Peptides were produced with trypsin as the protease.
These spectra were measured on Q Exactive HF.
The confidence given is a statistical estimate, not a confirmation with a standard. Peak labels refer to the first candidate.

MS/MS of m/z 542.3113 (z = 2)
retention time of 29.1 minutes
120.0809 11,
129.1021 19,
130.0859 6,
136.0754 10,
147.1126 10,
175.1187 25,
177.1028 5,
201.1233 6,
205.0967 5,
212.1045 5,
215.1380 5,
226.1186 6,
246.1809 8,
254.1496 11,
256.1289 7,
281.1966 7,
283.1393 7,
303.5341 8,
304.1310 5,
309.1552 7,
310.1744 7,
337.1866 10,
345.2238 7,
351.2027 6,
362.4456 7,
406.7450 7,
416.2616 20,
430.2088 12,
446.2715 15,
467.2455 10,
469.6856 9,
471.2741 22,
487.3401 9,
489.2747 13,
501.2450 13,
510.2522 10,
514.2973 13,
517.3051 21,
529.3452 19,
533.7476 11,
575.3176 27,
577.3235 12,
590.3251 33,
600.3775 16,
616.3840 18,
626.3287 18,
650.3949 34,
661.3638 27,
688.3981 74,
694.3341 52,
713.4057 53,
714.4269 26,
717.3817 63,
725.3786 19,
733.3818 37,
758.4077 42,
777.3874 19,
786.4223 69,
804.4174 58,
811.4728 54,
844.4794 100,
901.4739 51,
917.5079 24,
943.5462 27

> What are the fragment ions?
y1 +R 175.1187
y4 +SLA 446.2715
y5 +E 575.3176
y6 +I 688.3981
y8 +GV 844.4794
y9^2 +P 471.2741
b8 725.3786
int(APG) 226.1186
int(PGV) 254.1496

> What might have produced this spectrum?
AAPGVIESLAR - 0.99